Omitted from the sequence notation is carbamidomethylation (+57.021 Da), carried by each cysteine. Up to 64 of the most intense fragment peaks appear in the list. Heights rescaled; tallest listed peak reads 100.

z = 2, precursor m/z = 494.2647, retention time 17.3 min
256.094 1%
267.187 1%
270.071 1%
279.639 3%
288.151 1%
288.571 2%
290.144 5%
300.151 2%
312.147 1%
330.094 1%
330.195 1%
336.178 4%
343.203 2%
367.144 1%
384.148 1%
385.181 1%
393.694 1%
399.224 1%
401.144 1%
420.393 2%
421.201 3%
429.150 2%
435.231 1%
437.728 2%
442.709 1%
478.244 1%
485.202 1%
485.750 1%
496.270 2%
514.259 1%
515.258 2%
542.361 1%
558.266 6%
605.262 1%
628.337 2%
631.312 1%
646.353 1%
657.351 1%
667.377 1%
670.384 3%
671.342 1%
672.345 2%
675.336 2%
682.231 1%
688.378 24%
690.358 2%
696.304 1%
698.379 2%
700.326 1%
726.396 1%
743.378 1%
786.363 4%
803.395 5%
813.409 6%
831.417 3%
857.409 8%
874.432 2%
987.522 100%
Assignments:
- y2, 290.144
- y4++, 288.151
- y5, 688.378
- y6, 803.395
- y7, 874.432
- y7++, 437.728
- b3, 300.151
- b6, 698.379
- b7, 813.409
- y4-NH3, 558.266
- y4-NH3++, 279.639
- y5-NH3, 671.342
- y5-NH3++, 336.178
- y6-NH3, 786.363
- y6-NH3++, 393.694
- y7-NH3, 857.409
- a6, 670.384
- p-NH3++, 485.750
- p, 987.522
- internal DLRE, 514.259
Putative IDs:
#1 LADLREDR - 0.99
Molecular formula: C40H70N14O15
Theoretical neutral mass: 986.5145 Da
Precursor mass error: +0.3 ppm
Share of listed intensity explained: 77%
Bonds covered: 6 of 7
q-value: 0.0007
From protein: Tetratricopeptide repeat protein (CCNA_00415, A0A0H3C4J4)
Location: 268-275
Taxon: Caulobacter vibrioides
Measured neutral mass: 986.515 Da

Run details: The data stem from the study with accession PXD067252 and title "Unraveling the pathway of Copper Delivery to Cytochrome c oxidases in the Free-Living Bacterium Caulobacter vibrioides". The specimen is from Caulobacter vibrioides NA1000. Sample details: strain: NA1000; material: whole cells. Proteolysis: trypsin. The spectra were recorded on timsTOF Pro.